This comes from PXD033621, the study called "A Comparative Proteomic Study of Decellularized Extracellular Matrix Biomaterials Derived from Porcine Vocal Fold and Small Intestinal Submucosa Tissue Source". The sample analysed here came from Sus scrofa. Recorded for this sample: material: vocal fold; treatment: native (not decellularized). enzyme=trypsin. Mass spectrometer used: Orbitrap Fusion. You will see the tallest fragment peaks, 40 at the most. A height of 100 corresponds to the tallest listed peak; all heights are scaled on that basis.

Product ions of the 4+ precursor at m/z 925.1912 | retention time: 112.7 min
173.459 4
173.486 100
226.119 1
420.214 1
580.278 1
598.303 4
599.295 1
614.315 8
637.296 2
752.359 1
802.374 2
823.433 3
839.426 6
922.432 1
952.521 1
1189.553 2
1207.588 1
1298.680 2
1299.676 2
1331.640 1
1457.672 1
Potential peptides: {"TGDAGPVGPP[+15.9949]GPP[+15.9949]GP[+15.9949]PGPPGPPSGGFDFSFLPQP[+15.9949]PQEK": 0.10, "TGDAGPVGPP[+15.9949]GP[+15.9949]PGPP[+15.9949]GPPGPPSGGFDFSFLPQP[+15.9949]PQEK": 0.10, "TGDAGPVGPP[+15.9949]GP[+15.9949]PGPPGPP[+15.9949]GPPSGGFDFSFLPQP[+15.9949]PQEK": 0.10, "none of these": 0.70}
The peaks do not settle the modification site.
Neutral mass: 3696.736 Da
Ion assignments (top candidate):
420.214 y7^2
580.278 b7-H2O
614.315 y5
637.296 b8-H2O
752.359 b9
839.426 y7
922.432 b11
952.521 y8
1189.553 b14
1331.640 y26-NH3^2